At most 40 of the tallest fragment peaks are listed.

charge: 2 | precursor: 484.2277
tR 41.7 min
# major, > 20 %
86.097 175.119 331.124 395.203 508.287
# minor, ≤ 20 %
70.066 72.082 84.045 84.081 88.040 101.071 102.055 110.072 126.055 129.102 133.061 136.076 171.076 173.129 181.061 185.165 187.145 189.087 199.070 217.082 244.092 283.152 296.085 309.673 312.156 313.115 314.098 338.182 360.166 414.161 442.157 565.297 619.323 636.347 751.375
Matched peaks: [(84.045, "E-H2O immonium"), (86.097, "L/I immonium"), (88.040, "D immonium"), (101.071, "Q immonium"), (102.055, "a1"), (136.076, "Y immonium"), (175.119, "y1"), (189.087, "a2"), (199.070, "b2-H2O"), (217.082, "b2"), (244.092, "int(DQ)"), (313.115, "int(SDQ-H2O)"), (314.098, "b3-H2O"), (331.124, "int(SDQ)"), (338.182, "y2"), (395.203, "y3"), (442.157, "b4-H2O"), (508.287, "y4"), (619.323, "y5-NH3"), (636.347, "y5"), (751.375, "y6")]
Proposed sequence: ESDQIGYR - 99%
Elemental formula: C40H62N12O16
Backbone bonds with an ion: 6 of 7
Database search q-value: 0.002
Cleavage: one end was not made by the enzyme
Order taken from the database: E1-S2

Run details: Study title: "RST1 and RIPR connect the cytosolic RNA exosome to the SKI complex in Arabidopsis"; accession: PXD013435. Sample species: Arabidopsis thaliana. Recorded for this sample: strain: Col-0; material: flower buds. Proteins were cut into peptides with trypsin. The experiment used Q Exactive as its mass spectrometer.